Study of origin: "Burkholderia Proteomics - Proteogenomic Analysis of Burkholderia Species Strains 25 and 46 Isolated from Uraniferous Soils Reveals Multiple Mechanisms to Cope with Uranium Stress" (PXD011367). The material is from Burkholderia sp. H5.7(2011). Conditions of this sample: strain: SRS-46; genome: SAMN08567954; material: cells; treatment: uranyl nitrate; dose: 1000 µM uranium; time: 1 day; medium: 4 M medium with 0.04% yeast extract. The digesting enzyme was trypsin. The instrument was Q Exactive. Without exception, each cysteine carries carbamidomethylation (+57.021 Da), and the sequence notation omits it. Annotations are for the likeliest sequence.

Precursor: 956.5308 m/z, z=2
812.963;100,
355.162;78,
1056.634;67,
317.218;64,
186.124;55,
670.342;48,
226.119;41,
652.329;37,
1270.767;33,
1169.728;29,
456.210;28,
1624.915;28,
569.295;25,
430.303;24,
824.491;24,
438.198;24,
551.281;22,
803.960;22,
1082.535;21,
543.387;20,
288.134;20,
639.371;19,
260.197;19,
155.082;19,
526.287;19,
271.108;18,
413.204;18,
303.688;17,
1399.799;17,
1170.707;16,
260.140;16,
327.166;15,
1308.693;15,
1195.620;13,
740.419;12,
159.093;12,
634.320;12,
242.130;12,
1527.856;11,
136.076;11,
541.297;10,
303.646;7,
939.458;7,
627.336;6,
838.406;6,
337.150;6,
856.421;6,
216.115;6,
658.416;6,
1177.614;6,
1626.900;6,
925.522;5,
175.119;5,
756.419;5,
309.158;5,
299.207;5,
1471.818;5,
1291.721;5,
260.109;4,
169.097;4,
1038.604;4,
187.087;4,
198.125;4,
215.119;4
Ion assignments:
  260.197 y2 +KI
  317.218 y3 +G
  430.303 y4 +I
  543.387 y5 +L
  658.416 y6 +D
  1056.634 y10
  1169.728 y11 +L
  1270.767 y12 +T
  1399.799 y13 +E
  1527.856 y15 +GA
  1624.915 y16 +P
  812.963 y16++
  288.134 b2 +WT
  856.421 b8
  299.207 y3-H2O
  803.960 y16-H2O++
  838.406 b8-H2O
  939.458 b9-H2O
  260.140 a2
  155.082 int(PG)
  186.124 int(GK)
  226.119 int(PGA)
  327.166 int(TPGA)
  355.162 int(PGAE)
  413.204 int(PSLD)
  456.210 int(PGAET)
  526.287 int(PSLDL)
  569.295 int(PGAETL)
  639.371 int(PSLDLI)
  159.093 W immonium
Peptide: WTPGAETLTPSLDLIGKI (0.99)
Modifications: none; Molecular formula: C88H142N20O27; Precursor mass error: +6.1 ppm; Bond coverage: 11 of 17; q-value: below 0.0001; Measured neutral mass: 1911.047 Da; Order taken from the database: W1-T2, G4-A5, T9-L12, K17-I18